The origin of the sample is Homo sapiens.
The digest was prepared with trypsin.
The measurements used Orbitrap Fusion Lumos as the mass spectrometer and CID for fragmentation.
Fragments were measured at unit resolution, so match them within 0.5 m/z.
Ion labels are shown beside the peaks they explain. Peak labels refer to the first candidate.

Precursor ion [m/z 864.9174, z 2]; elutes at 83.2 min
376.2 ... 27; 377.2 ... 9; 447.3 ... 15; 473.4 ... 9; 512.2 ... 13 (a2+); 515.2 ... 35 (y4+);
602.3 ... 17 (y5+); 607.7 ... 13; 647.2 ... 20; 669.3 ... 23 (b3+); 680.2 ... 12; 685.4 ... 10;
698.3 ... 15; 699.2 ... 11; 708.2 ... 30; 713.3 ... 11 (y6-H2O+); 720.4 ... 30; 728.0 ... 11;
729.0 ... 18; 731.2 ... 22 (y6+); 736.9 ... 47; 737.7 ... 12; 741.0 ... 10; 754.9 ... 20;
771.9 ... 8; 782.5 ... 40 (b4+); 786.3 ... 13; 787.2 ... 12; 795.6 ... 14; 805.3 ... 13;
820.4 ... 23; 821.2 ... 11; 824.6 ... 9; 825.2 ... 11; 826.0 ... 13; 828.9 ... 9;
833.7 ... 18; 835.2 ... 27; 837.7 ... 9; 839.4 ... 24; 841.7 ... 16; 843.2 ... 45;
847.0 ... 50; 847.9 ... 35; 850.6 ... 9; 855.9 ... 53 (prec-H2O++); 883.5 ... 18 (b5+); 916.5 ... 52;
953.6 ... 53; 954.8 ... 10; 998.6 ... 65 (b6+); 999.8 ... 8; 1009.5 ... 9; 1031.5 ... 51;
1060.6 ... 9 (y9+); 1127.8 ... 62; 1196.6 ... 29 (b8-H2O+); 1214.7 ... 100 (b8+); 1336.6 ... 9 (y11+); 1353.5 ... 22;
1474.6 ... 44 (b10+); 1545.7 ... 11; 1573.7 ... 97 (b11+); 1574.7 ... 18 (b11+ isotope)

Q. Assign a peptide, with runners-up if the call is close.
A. {"(tmt)-YFEITDESPYVH": "confident, 99%"}

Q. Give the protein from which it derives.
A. Coronin-1C (CORO1C, Q9ULV4), residues 292 to 303.

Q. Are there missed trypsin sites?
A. None.

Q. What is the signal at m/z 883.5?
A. m/z 883.5: b5+, the first 5 residues (YFEIT), charge 1+.

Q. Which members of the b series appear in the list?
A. b3, b4, b5, b6, b8, b10 and b11.